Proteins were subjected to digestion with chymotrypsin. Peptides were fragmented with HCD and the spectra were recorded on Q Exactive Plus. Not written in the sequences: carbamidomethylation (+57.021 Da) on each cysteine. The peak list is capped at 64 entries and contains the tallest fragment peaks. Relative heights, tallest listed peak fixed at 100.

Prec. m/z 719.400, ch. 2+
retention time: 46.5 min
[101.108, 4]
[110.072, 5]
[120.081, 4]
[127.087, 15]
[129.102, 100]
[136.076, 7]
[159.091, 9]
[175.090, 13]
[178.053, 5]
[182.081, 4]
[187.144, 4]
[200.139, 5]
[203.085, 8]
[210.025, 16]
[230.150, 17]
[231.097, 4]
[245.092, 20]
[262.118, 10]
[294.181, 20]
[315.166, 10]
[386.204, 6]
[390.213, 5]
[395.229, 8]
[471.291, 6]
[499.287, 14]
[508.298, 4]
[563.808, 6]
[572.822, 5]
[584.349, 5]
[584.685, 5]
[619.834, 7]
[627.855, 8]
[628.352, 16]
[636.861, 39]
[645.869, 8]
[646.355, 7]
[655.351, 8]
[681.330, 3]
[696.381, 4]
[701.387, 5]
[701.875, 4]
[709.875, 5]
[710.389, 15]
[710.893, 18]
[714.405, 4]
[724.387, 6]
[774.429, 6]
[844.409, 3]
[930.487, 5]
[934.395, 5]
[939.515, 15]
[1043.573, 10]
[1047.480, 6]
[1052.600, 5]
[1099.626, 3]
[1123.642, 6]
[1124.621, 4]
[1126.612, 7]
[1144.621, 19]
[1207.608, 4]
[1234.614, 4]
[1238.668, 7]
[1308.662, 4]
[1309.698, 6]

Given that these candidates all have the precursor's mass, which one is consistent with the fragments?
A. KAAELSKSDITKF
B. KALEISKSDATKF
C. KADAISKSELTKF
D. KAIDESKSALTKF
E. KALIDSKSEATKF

Answer: C (KADAISKSELTKF). Ion matches (b and y): 12 for A, 11 for B, 18 for C, 12 for D and 11 for E.

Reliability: confident, 99%
Peak labels: 294.181 [y2]; 395.229 [y3]; 724.387 [y6]; 939.515 [y8]; 1052.600 [y9]; 1123.642 [y10]; 1238.668 [y11]; 619.834 [y11²⁺]; 1309.698 [y12]; 655.351 [y12²⁺]; 200.139 [b2]; 315.166 [b3]; 386.204 [b4]; 499.287 [b5]; 930.487 [b9]; 1043.573 [b10]; 1144.621 [b11]; 636.861 [b12²⁺]; 1126.612 [b11-H2O]; 563.808 [b11-H2O²⁺]; 627.855 [b12-H2O²⁺]; 628.352 [b12-NH3²⁺]; 101.108 [a1]; 471.291 [a5]; 710.389 [p-H2O²⁺]; 710.893 [p-NH3²⁺]; 230.150 [int(TK)]; 120.081 [immonium F]